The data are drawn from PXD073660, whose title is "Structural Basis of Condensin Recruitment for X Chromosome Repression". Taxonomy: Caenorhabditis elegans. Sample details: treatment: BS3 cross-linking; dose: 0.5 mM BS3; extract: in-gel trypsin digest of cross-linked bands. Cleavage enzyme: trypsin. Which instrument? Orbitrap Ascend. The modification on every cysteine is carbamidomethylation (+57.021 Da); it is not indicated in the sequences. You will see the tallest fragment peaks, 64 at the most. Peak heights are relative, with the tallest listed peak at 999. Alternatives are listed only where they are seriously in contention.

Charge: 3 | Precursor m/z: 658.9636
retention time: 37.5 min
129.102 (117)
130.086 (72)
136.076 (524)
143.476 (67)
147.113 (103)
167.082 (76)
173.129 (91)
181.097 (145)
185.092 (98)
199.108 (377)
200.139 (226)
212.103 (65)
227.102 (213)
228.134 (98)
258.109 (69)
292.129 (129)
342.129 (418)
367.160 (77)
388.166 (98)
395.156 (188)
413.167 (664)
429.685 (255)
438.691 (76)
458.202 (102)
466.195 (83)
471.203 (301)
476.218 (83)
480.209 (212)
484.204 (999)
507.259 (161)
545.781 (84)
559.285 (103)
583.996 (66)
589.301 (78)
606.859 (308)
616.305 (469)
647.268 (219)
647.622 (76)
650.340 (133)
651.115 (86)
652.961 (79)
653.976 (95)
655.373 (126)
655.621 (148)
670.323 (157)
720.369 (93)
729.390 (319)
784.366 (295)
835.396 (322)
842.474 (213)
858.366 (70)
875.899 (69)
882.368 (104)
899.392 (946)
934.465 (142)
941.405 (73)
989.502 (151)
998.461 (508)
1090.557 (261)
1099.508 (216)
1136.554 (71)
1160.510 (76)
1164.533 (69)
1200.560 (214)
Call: [Delta:H(2)C(2)]-EADAAYQTTVDNYNM[Oxidation]VK - very likely, 90%
PTMs: an acetaldehyde adduct on the N-terminus and oxidation on M15; Precursor mass error: +0.7 ppm; Backbone bonds with an ion: 13 of 16; Source protein: Chromosome condensation protein dpy-27 (dpy-27, P48996); Species: Caenorhabditis elegans; Precursor neutral mass: 1973.869 Da
Fragment annotation:
m/z 484.20: b5
m/z 899.39: y7
m/z 413.17: b4
m/z 136.08: imm Y
m/z 998.46: y8
m/z 342.13: b3
m/z 199.11: a2
m/z 835.40: y7-CH4SO
m/z 784.37: y6
m/z 647.27: b6
m/z 1099.51: y9
m/z 1200.56: y10
m/z 227.10: b2
m/z 395.16: b4-H2O
m/z 507.26: y4
m/z 670.32: y5
m/z 934.47: y8-CH4SO
m/z 292.13: internal-YQ
m/z 129.10: y1-H2O
m/z 882.37: y7-NH3
m/z 147.11: y1
m/z 720.37: y6-CH4SO
m/z 466.20: b5-H2O
m/z 652.96: parent-H2O³⁺
m/z 130.09: y1-NH3
m/z 1136.55: y10-CH4SO
m/z 858.37: b8-H2O
m/z 258.11: internal-ADA